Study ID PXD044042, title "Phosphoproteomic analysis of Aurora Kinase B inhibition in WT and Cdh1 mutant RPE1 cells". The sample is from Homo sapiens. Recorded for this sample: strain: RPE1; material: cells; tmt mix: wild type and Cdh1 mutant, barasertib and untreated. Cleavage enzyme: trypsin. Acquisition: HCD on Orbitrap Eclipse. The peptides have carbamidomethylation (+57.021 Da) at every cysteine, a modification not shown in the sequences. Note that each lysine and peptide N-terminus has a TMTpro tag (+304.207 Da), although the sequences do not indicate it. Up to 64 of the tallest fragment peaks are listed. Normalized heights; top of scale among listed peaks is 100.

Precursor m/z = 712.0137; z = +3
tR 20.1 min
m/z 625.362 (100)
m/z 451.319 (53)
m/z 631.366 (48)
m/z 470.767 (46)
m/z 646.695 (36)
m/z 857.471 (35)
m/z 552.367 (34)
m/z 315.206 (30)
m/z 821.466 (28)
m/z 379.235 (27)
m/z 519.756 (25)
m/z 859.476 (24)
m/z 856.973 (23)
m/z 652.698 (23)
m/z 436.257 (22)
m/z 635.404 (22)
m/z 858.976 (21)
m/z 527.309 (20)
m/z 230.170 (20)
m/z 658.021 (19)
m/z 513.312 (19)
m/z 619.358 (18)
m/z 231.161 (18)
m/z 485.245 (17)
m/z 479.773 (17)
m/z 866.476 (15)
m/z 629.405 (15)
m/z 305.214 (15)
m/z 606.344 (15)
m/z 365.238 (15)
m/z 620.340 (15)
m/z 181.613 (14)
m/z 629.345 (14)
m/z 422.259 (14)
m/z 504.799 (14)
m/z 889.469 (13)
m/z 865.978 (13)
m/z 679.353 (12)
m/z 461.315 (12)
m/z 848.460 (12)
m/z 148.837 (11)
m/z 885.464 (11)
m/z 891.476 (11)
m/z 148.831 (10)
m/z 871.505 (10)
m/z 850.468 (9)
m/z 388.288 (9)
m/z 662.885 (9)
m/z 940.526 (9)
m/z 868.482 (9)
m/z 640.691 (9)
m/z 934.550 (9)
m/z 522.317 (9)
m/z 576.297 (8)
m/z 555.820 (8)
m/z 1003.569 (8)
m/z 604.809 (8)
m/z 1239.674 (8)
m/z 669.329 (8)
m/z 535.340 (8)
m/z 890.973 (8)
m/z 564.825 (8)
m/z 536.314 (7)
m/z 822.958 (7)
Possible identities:
  RVS(+79.97)QNS(+79.97)LGEM(+15.99)TK, almost certain, 99%
Mods: phosphorylation on S3, phosphorylation on S6 and oxidation on M10
Calculated mass: 2133.0188 Da
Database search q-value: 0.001
Organism: Homo sapiens
Ion assignments:
m/z 625.362 (100) "n/a"
m/z 451.319 (53) "y1"
m/z 631.366 (48) "n/a"
m/z 470.767 (46) "n/a"
m/z 646.695 (36) "n/a"
m/z 857.471 (35) "n/a"
m/z 552.367 (34) "y2"
m/z 315.206 (30) "b3-H3PO4++"
m/z 821.466 (28) "y5-CH4SO"
m/z 379.235 (27) "b4-H3PO4++"
m/z 519.756 (25) "b6-H3PO4++"
m/z 859.476 (24) "n/a"
m/z 856.973 (23) "n/a"
m/z 652.698 (23) "n/a"
m/z 436.257 (22) "b5-H3PO4++"
m/z 635.404 (22) "y3-CH4SO"
m/z 858.976 (21) "n/a"
m/z 527.309 (20) "n/a"
m/z 230.170 (20) "n/a"
m/z 658.021 (19) "n/a"
m/z 513.312 (19) "n/a"
m/z 619.358 (18) "n/a"
m/z 231.161 (18) "b1++"
m/z 485.245 (17) "b5++"
m/z 479.773 (17) "n/a"
m/z 866.476 (15) "n/a"
m/z 629.405 (15) "b3-H3PO4"
m/z 305.214 (15) "whole tag"
m/z 606.344 (15) "n/a"
m/z 365.238 (15) "n/a"
m/z 620.340 (15) "n/a"
m/z 181.613 (14) "n/a"
m/z 629.345 (14) "n/a"
m/z 422.259 (14) "n/a"
m/z 504.799 (14) "n/a"
m/z 889.469 (13) "n/a"
m/z 865.978 (13) "n/a"
m/z 679.353 (12) "p-H3PO4+++"
m/z 461.315 (12) "b1"
m/z 848.460 (12) "n/a"
m/z 148.837 (11) "n/a"
m/z 885.464 (11) "y5"
m/z 891.476 (11) "n/a"
m/z 148.831 (10) "n/a"
m/z 871.505 (10) "b5-H3PO4"
m/z 850.468 (9) "n/a"
m/z 388.288 (9) "n/a"
m/z 662.885 (9) "n/a"
m/z 940.526 (9) "n/a"
m/z 868.482 (9) "n/a"
m/z 640.691 (9) "n/a"
m/z 934.550 (9) "y6-CH4SO"
m/z 522.317 (9) "n/a"
m/z 576.297 (8) "b7-H3PO4++"
m/z 555.820 (8) "n/a"
m/z 1003.569 (8) "n/a"
m/z 604.809 (8) "b8-H3PO4++"
m/z 1239.674 (8) "n/a"
m/z 669.329 (8) "b9-H3PO4++"
m/z 535.340 (8) "y2-NH3"
m/z 890.973 (8) "n/a"
m/z 564.825 (8) "n/a"
m/z 536.314 (7) "n/a"
m/z 822.958 (7) "n/a"